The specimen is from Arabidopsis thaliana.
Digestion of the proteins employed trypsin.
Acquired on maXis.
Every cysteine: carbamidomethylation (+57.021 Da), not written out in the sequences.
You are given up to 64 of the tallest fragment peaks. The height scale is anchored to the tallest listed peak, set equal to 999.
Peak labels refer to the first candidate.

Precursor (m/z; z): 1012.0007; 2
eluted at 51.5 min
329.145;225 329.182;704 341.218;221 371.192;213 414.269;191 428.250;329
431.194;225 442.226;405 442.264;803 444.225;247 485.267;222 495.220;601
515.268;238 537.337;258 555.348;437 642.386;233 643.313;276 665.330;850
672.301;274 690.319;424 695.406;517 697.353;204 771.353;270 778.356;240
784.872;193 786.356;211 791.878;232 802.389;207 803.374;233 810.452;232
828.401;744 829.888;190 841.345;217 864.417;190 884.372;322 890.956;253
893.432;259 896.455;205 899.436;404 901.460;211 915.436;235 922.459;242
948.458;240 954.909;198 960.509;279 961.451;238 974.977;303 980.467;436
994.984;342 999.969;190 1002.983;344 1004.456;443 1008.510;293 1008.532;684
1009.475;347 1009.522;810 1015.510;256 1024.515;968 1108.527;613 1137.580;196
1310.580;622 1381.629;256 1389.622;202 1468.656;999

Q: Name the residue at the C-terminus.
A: K = lysine.

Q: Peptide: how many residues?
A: It has 20 residues.

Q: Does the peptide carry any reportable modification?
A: No modification to report.

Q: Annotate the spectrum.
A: 329.182 -> b3, 341.218 -> internal INI, 414.269 -> a4, 428.250 -> internal NIIS, 442.264 -> b4, 444.225 -> internal IGLC, 495.220 -> y4, 537.337 -> b5-H2O, 555.348 -> b5, 642.386 -> b6, 665.330 -> y6, 695.406 -> b7-H2O, 893.432 -> y8, 980.467 -> y9, 1002.983 -> p-H2O++, 1108.527 -> y11, 1310.580 -> y13, 1381.629 -> y14, 1468.656 -> y15

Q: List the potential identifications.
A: TINIISASDGASDIGLCSTK
Confidence: 0.99
Not ruled out: none